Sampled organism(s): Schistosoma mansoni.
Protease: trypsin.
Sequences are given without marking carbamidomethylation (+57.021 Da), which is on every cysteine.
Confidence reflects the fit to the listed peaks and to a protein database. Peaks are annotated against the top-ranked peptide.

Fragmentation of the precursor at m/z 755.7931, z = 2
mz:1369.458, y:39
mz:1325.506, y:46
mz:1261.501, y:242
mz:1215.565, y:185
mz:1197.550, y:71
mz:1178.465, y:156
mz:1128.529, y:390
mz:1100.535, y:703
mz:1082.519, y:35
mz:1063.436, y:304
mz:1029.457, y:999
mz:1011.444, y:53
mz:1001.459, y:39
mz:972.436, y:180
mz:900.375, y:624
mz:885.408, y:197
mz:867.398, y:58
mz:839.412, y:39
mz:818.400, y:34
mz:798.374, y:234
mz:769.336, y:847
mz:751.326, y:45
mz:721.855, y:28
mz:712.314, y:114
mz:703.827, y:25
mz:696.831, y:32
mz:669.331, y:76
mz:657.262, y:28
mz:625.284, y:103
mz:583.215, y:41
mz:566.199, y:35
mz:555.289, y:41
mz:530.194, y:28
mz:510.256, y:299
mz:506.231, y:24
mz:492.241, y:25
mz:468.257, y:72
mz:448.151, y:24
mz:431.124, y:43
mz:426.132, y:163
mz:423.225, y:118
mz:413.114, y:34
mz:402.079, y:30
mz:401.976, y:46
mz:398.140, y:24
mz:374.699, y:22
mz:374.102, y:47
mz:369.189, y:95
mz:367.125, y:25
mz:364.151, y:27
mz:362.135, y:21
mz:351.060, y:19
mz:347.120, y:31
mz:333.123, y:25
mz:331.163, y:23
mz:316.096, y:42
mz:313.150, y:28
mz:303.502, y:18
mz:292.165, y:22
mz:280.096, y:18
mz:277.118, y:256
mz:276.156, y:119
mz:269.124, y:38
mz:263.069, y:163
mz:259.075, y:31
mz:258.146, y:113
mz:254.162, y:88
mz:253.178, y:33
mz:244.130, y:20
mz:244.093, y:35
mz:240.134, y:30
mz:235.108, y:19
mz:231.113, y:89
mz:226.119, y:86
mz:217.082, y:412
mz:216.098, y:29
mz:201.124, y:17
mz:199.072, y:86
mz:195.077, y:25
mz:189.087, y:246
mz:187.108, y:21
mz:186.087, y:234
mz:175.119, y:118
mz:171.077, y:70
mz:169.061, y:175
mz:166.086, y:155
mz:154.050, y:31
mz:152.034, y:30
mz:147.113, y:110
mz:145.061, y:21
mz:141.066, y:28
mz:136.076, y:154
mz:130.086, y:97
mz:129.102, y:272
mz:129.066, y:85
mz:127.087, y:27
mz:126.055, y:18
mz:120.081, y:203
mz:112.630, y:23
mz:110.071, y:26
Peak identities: y(1) (147.113), y(2) (276.156), y(3) (423.225), y(4) (510.256), y(5) (625.284), y(6) (712.314), y(7) (769.336), y(8) (900.375), y(9) (1063.436), y(10) (1178.465), y(11) (1325.506), b(2) (186.087), b(3) (333.123), b(4) (448.151), y(1)-H2O (129.102), y(1)-NH3 (130.086), y(2)-H2O (258.146), y(4)-H2O (492.241), y(7)-H2O (751.326), y(11)-CH4SO (1261.501), b(2)-NH3 (169.061), b(3)-CH4SO (269.124), b(3)-NH3 (316.096), b(4)-NH3 (431.124), GSDS internal (347.120), SFE internal (364.151), M[+15.9949]DY internal (426.132), imm(F) (120.081), imm(Y) (136.076)
Leading candidate: GQM[+15.9949]DYMGSDSFEK (very high, 99%)
Modified residues: oxidation on M3; Calculated mass: 1509.5752 Da; Species: Schistosoma mansoni; Precursor neutral mass: 1509.572 Da
Another precursor seems to contribute: RPDVSNESSGVSEF/2 at m/z 755.34, with y(1) (166.086), b(2) (254.162), b(3) (369.189), b(4) (468.257), b(5) (555.289), b(6) (669.331), b(7) (798.374), b(8) (885.408), b(9) (972.436), b(10) (1029.457), b(11) (1128.529), b(12) (1215.565)